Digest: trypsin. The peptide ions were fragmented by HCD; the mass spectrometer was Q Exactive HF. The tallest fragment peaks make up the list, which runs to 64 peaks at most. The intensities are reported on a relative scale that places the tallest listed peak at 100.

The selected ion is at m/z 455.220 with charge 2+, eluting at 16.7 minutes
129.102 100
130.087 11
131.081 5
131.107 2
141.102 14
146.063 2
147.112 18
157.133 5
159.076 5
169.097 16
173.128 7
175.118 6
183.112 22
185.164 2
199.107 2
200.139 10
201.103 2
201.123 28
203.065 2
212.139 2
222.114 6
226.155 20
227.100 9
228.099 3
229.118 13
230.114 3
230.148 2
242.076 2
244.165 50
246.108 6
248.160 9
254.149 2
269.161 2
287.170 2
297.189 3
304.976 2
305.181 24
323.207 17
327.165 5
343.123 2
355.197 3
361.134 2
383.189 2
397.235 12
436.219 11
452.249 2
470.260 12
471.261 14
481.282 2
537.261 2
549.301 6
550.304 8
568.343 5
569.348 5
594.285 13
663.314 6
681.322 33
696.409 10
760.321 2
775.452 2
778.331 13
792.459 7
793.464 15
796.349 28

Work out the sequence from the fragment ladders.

The neutral mass is 908.425 Da for the 2+ precursor at m/z 455.220.

Here is the y series, read from the C-terminus and starting from water plus a proton (19.018):
y1 147.112: +128.094 = K
y2 248.160: +101.048 = T
y3 305.181: +57.021 = G
y4 436.219: +131.038 = M
y6 594.285: +158.066 = a gap that fits A + S, or G + T (order open)
y7 681.322: +87.037 = S
y8 796.349: +115.027 = D
What is left from the last y ion to MH+: 113.08 = L/I

So far the sequence reads LDS<gap 158.066>MGTK, with masses in place of the unread parts. Any L could be I.

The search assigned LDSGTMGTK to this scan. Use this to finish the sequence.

158.066: GT, 158.069 by calculation
The whole peptide comes to 908.427 Da, against 908.425 measured.

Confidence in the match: almost certain, 99%
Interpreted peaks: 129.10 y1-H2O | 130.09 y1-NH3 | 147.11 y1 | 201.12 a2 | 228.10 internal SGT-H2O | 229.12 b2 | 230.15 y2-H2O | 246.11 internal SGT | 248.16 y2 | 287.17 y3-H2O | 305.18 y3 | 361.13 internal DSGT | 436.22 y4 | 594.29 y6 | 663.31 y7-H2O | 681.32 y7 | 778.33 y8-H2O | 796.35 y8